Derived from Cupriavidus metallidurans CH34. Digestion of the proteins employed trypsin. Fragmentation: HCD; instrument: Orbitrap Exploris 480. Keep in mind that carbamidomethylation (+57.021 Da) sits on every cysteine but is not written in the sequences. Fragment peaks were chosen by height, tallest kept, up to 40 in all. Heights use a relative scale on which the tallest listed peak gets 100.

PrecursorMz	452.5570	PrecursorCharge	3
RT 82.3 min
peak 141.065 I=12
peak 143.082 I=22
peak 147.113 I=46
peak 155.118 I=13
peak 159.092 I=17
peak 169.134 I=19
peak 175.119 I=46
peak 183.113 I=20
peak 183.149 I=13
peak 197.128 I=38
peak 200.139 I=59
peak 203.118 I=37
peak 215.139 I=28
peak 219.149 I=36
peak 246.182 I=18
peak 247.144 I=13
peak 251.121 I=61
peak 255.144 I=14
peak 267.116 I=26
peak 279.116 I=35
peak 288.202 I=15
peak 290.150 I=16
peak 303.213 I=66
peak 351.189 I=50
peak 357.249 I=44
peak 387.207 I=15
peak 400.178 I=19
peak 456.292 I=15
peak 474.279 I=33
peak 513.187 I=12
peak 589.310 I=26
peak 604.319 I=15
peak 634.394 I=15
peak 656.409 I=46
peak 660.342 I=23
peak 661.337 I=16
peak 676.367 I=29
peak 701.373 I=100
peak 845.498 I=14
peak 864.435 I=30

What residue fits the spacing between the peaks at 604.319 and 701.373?
The residue matching the gap of 97.054 is proline (P), residue mass 97.053.

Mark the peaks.
175.119  y1
303.213  y2
604.319  y4
701.373  y5
351.189  y5^2
864.435  y6
159.092  imm(W)

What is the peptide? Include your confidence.
1. GGVFMYPWDKR (almost certain, 99%)

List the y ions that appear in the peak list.
y1, y2, y4, y5 and y6.

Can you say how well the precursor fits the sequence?
The m/z should be 452.5570 in theory, so the error is 0.0 ppm.

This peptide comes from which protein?
Fructose-1,6-bisphosphatase class 1 1 (fbp1, Q1LQ15), residues 257 to 267.